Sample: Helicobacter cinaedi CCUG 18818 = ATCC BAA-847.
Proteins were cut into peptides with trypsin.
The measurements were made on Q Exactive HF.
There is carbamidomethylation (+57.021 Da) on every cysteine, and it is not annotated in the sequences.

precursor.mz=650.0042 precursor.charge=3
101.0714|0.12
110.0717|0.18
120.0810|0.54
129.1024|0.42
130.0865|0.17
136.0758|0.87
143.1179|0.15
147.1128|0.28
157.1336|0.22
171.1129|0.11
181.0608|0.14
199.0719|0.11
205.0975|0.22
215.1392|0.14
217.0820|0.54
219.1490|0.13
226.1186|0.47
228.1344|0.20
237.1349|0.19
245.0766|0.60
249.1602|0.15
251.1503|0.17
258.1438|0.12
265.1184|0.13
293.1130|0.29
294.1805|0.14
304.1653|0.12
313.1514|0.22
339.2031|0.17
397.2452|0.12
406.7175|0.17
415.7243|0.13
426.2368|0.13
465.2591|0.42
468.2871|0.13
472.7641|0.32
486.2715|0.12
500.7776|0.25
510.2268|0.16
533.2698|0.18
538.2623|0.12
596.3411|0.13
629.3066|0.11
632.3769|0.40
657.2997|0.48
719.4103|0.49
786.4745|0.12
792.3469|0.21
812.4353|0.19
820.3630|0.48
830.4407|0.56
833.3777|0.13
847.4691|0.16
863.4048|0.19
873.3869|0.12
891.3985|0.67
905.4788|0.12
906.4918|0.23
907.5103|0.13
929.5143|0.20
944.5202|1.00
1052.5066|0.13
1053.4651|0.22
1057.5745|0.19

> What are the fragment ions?
y8	944.5202
immonium Y	136.0758
b8	891.3985
y7-NH3	830.4407
immonium F	120.0810
y6	719.4103
b6	657.2997
b7	820.3630
int. PQ	226.1186
y1-H2O	129.1024
y5	632.3769
y8++	472.7641
y1	147.1128
int. PQS	313.1514
a8	863.4048
b2	237.1349
immonium H	110.0717
y1-NH3	130.0865
int. LPQ	339.2031
b5	510.2268
y7	847.4691
y2	294.1805
int. LPQS	426.2368
y7-NH3++	415.7243
b8-H2O	873.3869
int. PQLF	486.2715
int. PQSPQ	538.2623
immonium Q	101.0714
a6	629.3066

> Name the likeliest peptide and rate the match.
VHSGEFYALPQSPQLFK
Match probability: 99%

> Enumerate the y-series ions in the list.
y1, y2, y5, y6, y7 and y8.

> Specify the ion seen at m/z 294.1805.
That's y2 at m/z 294.1805, in other words the last 2 residues (FK), charge 1+.